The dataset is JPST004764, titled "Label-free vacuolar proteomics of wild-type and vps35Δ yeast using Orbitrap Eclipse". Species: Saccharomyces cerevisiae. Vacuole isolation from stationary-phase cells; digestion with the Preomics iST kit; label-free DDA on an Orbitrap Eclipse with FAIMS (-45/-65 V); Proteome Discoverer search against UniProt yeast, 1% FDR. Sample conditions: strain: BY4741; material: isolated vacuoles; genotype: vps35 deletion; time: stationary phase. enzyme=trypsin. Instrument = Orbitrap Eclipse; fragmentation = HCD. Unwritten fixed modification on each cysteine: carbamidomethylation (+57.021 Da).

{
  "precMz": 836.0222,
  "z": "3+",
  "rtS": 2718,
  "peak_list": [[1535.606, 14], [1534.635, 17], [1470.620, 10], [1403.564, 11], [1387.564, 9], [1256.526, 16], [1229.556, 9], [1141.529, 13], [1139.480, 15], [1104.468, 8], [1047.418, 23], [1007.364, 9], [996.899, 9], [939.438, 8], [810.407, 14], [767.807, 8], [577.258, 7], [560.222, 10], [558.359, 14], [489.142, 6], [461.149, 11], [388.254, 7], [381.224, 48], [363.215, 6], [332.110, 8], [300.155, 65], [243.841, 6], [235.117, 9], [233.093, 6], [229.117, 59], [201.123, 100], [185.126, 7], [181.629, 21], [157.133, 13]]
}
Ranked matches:
1. DIAITDDEVMM(ox)DSDEGSGLDPHK - low
2. DIAITDDEVM(ox)MDSDEGSGLDPHK - low
The site of the modification is ambiguous.
Measured neutral mass: 2505.045 Da
Fragment annotation, assuming the first: 201.123: a2; 300.155: b3; 229.117: b2; 381.224: y3; 1047.418: y19(2+); 1534.635: y14; 1256.526: y12; 1139.480: y21(2+); 810.407: y8; 157.133: internal IA-CO; 1141.529: y11; 1403.564: y13; 461.149: internal TDDE; 1470.620: y14-CH4SO; 996.899: y18(2+); 235.117: internal PH; 767.807: y14(2+); 939.438: y9; 332.110: internal TDD; 185.126: internal IA; 363.215: y3-H2O